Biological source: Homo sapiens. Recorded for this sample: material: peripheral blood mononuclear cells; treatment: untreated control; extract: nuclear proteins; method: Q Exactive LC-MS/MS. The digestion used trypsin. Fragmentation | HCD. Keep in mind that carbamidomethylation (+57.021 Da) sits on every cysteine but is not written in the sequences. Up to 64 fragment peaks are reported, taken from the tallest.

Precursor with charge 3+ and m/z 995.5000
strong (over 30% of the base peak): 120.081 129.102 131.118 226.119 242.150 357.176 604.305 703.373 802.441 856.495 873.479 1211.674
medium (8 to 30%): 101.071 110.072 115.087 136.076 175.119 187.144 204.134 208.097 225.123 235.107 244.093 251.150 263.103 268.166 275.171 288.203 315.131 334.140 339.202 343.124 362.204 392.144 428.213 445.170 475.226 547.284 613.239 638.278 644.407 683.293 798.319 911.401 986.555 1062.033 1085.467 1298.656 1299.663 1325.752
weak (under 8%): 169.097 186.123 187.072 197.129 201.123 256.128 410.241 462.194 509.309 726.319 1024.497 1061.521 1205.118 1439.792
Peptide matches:
* LQDAFSSIGQSCHLDLPQIAVVGGQSAGK with an M+1 precursor (toss-up, 50%)
* LQDAFSSIGQ(+0.98)SCHLDLPQIAVVGGQSAGK (toss-up, 40%)
Protein: Dynamin-2 (DNM2, P50570)
Precursor neutral mass: 2983.478 Da (M+1 peak)
Explained peaks (top candidate): immonium Q 101.071 | immonium H 110.072 | immonium F 120.081 | y(1)-H2O 129.102 | y(2)-H2O 186.123 | int DA 187.072 | int SI 201.123 | y(2) 204.134 | b(2)-NH3 225.123 | int PQ 226.119 | int FS 235.107 | b(2) 242.150 | int QD 244.093 | int HL 251.150 | y(3) 275.171 | int QDA 315.131 | int DAF 334.140 | int LPQ 339.202 | b(3) 357.176 | y(4) 362.204 | int PQIA 410.241 | b(4) 428.213 | int PQIAV 509.309 | y(6) 547.284 | y(7) 604.305 | y(8) 703.373 | y(9) 802.441 | y(10) 873.479 | y(11) 986.555 | y(24) 2+ 1205.118 | y(13) 1211.674 | y(15) 1439.792